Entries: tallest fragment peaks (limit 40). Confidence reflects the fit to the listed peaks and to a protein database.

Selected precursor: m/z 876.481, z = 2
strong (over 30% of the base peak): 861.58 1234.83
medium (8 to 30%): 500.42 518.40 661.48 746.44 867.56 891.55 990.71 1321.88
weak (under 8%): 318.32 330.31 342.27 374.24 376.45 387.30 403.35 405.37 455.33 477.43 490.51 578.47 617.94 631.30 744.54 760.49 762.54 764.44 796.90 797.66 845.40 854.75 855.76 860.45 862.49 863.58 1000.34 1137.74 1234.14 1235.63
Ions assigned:
861.58 y5
1234.83 y8
1321.88 y9
891.55 b8
990.71 y6
518.40 b5
746.44 y11++ or y4-H2O
500.42 b5-H2O
661.48 y9++
867.56 parent-H2O++
376.45 y1
862.49 y5 13C
617.94 y8++
318.32 b3
477.43 y2
578.47 y3
1235.63 y8 13C
490.51 a5
762.54 b7
403.35 a4
1137.74 y7
744.54 b7-H2O
764.44 y4
Proposed peptides:
  LFGLSPFEPWTTK(+229.16), probability 99%
Mods: a TMT 6/10/11-plex tag on K13; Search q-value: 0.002; Organism: Mus musculus; Order taken from the database: L1-G3

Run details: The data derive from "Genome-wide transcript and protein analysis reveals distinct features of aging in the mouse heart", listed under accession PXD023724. The biological source of the sample is Mus musculus. Sample details: strain: Diversity Outbred; material: heart; mixed in run: 10 mice of ages 6, 12 and 18 months, both sexes. Enzyme: trypsin. For these measurements the instrument was Orbitrap Fusion and fragmentation was done by CID. Expect fragment mass errors of up to 0.5 m/z.